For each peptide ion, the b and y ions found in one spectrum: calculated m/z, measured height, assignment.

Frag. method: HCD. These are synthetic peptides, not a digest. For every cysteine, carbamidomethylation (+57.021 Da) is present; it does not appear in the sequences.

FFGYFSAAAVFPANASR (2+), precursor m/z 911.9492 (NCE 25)
295.14:13[b2] 352.17:29[b3] 515.23:16[b4] 615.32:79[y6] 662.30:8[b5] 762.39:100[y7] 820.37:10[b7] 861.46:66[y8] 891.40:10[b8] 932.49:79[y9]
962.44:14[b9] 1003.53:72[y10] 1061.51:11[b10] 1074.57:41[y11] 1161.60:63[y12] 1308.67:63[y13] 1528.75:14[y15]

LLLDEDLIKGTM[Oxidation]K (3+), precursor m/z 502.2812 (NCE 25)
147.11:1[y1] 227.18:16[b2] 290.66:1[y5^2] 294.15:1[y2] 340.26:1[b3] 347.20:1[y6^2] 395.20:1[y3] 403.74:1[y7^2] 452.22:2[y4] 455.29:1[b4]
461.26:1[y8^2] 525.78:5[y9^2] 580.31:2[y5] 583.29:15[y10^2] 639.83:100[y11^2] 693.40:2[y6] 696.38:17[y12^2] 699.36:1[b6] 806.48:1[y7] 812.44:1[b7]
921.51:1[y8] 1050.55:1[y9] 1165.58:1[y10]

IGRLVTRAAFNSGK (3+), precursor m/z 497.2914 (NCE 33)
147.11:45[y1] 171.11:2[b2] 204.13:28[y2] 270.19:1[b5^2] 291.17:14[y3] 327.21:7[b3] 398.76:13[b7^2] 405.21:5[y4] 434.28:2[b8^2] 440.30:1[b4]
469.80:12[b9^2] 476.25:4[y9^2] 525.79:3[y10^2] 539.37:3[b5] 543.33:39[b10^2] 582.33:9[y11^2] 600.35:75[b11^2] 623.31:6[y6] 640.41:2[b6] 643.87:35[b12^2]
672.38:100[b13^2] 694.35:7[y7]

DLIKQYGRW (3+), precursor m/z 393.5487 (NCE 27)
205.10:4[y1] 209.61:1[y3^2] 229.12:23[b2] 291.15:3[y4^2] 299.68:1[b5^2] 342.20:3[b3] 355.17:1[y5^2] 361.20:3[y2] 418.22:46[y3] 419.22:88[y6^2]
470.30:1[b4] 475.76:85[y7^2] 487.77:1[b8^2] 532.31:3[y8^2] 581.28:54[y4] 598.36:6[b5] 709.34:100[y5] 837.44:9[y6]